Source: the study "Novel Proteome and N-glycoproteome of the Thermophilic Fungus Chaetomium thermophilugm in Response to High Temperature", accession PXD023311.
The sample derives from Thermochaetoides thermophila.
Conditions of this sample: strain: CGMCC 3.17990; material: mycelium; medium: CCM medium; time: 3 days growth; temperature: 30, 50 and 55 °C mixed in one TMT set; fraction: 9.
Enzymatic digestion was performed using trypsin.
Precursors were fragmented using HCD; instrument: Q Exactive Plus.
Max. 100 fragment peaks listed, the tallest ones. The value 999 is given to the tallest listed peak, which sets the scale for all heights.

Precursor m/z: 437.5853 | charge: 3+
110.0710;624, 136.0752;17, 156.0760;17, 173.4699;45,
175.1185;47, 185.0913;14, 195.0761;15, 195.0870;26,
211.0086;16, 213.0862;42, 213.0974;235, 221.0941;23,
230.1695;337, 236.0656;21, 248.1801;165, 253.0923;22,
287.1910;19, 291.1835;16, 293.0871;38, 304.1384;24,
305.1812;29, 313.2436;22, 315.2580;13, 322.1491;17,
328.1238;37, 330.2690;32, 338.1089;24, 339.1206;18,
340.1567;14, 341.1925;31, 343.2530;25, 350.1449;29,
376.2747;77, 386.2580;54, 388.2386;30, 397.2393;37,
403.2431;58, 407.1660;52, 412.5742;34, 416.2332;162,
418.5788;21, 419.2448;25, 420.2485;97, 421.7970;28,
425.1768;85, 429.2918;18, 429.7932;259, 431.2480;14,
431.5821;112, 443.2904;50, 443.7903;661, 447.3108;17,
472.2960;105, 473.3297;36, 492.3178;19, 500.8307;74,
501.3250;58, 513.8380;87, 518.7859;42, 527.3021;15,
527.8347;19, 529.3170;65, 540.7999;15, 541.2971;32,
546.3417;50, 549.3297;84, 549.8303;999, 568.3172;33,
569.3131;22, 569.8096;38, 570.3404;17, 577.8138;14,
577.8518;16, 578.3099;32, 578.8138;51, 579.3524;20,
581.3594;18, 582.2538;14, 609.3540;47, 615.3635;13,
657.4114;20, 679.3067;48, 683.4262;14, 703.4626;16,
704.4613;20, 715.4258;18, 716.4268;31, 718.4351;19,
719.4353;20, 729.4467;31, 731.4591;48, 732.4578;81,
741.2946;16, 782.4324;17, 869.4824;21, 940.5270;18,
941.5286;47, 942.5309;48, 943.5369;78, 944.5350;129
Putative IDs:
1. (+229.16)-GEIK(+229.16)PN(+0.98)HG 0.99
Molecular formula: C52[13C]8H97N13[15N]2O17
Error: -4.2 ppm
Cleavages seen: 6 of 7
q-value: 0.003
Protein's organism: Chaetomium thermophilum
Neutral mass: 1309.734 Da
Order not shown by the fragments: H7-G8
Explained peaks:
m/z 110.0710: Imm-H
m/z 185.0913: int PN(+0.98)-CO
m/z 195.0870: y2-H2O+
m/z 213.0862: int PN(+0.98)
m/z 213.0974: y2+
m/z 230.1695: cleaved tag
m/z 253.0923: int N(+0.98)H
m/z 287.1910: b1+
m/z 328.1238: y3+
m/z 350.1449: int PN(+0.98)H
m/z 388.2386: a2+
m/z 407.1660: y4-H2O+
m/z 416.2332: b2+
m/z 425.1768: y4+
m/z 431.5821: precursor-H2O+++
m/z 443.7903: b4++
m/z 492.3178: b5++
m/z 501.3250: a3+
m/z 529.3170: b3+
m/z 549.8303: b6++
m/z 570.3404: int K(+229.16)PN(+0.98)
m/z 609.3540: b7-H2O++
m/z 683.4262: int IK(+229.16)PN(+0.98)
m/z 782.4324: y5+